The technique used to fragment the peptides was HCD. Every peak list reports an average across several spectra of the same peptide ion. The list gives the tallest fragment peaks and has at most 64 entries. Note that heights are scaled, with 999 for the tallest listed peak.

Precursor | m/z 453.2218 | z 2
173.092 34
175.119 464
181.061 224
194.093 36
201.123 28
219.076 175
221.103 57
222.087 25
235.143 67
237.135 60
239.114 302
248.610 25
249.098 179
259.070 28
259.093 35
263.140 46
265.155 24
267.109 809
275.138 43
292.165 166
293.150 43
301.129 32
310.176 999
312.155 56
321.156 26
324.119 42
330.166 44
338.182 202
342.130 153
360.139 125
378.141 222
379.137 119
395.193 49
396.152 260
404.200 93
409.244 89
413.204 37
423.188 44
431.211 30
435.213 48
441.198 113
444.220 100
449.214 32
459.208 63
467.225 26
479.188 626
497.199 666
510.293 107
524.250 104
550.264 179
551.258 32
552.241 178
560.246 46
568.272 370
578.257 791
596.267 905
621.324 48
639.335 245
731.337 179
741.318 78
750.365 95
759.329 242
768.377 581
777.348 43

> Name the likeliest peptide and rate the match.
HEETVYK
P(correct): 99%

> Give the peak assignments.
201.123 (internal TV) | 235.143 (internal VY-CO) | 239.114 (a2) | 259.093 (internal EE) | 263.140 (internal VY) | 267.109 (b2) | 292.165 (y2-H2O) | 293.150 (y2-NH3) | 310.176 (y2) | 312.155 (internal ETV-H2O) | 330.166 (internal ETV) | 342.130 (internal EET-H2O) | 360.139 (internal EET) | 378.141 (b3-H2O) | 396.152 (b3) | 409.244 (y3) | 444.220 (p-H2O^2) | 459.208 (internal EETV) | 479.188 (b4-H2O) | 497.199 (b4) | 510.293 (y4) | 568.272 (a5) | 578.257 (b5-H2O) | 596.267 (b5) | 621.324 (y5-H2O) | 639.335 (y5) | 731.337 (a6) | 741.318 (b6-H2O) | 750.365 (y6-H2O) | 759.329 (b6) | 768.377 (y6)

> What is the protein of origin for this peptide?
Acid stress chaperone HdeB (hdeB, P0AET2), residues 59 to 65.

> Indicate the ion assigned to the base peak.
At m/z 310.176 the ion is y2, which denotes the last 2 residues (YK), charge 1+.

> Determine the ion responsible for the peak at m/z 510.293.
m/z 510.293 corresponds to y4, i.e. the last 4 residues (TVYK), charge 1+.